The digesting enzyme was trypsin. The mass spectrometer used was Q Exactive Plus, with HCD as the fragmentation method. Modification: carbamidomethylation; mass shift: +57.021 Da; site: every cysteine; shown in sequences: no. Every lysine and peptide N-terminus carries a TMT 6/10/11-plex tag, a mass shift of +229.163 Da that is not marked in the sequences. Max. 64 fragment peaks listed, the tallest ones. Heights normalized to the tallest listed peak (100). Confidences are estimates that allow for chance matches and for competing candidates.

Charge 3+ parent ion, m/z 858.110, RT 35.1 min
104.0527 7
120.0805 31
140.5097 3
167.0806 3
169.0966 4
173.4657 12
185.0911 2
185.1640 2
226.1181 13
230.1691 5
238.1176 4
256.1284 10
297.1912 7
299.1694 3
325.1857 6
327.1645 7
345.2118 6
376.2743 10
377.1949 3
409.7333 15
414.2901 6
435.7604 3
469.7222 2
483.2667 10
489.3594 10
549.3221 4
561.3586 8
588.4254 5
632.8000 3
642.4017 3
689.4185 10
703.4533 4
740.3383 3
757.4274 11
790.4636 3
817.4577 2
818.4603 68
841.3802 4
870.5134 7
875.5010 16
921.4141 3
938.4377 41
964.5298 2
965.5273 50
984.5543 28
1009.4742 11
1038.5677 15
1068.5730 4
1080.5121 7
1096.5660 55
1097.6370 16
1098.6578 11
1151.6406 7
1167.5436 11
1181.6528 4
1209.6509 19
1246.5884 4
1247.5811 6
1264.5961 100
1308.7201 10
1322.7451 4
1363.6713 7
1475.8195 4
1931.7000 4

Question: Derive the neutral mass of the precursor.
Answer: Evaluating 3 × (m/z − 1.00728) gives 2571.308 Da.

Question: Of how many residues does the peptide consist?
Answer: A total of 21 residues.

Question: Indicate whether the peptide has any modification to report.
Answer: The answer is no.

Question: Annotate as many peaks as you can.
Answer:
mz,ion
104.05,imm M
120.08,imm F
167.08,int(PS-18)
169.10,int(AP)
185.09,int(PS)
230.17,cleaved tag
238.12,int(PSA-18)
256.13,int(PSA)
327.16,int(PSAA)
377.19,y3
414.29,b2
469.72,y8^2
561.36,b3
632.80,y12^2
689.42,b4
740.34,y6
790.46,a5
818.46,b5
841.38,y7
921.41,y8-17
938.44,y8
965.53,b6
1009.47,y9
1068.57,a7
1080.51,y10
1096.57,b7
1167.54,y11
1181.65,a8
1209.65,b8
1246.59,y12-18
1264.60,y12
1308.72,b9
1363.67,y13

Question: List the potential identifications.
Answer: LAFQEFMIVPSAAPTFSEAMR
Match confidence: firm
Probably co-isolated: GILEDLNLPAGVIYGDDVLK [z=3] - y1 376.27, y2 489.36, y3 588.43, b4 642.40, y4 703.45, b5 757.43, b6 870.51, y6 875.50, b7 984.55, y7 1038.57, b8 1097.64, y8 1151.64, b11 1322.75, y12 1475.82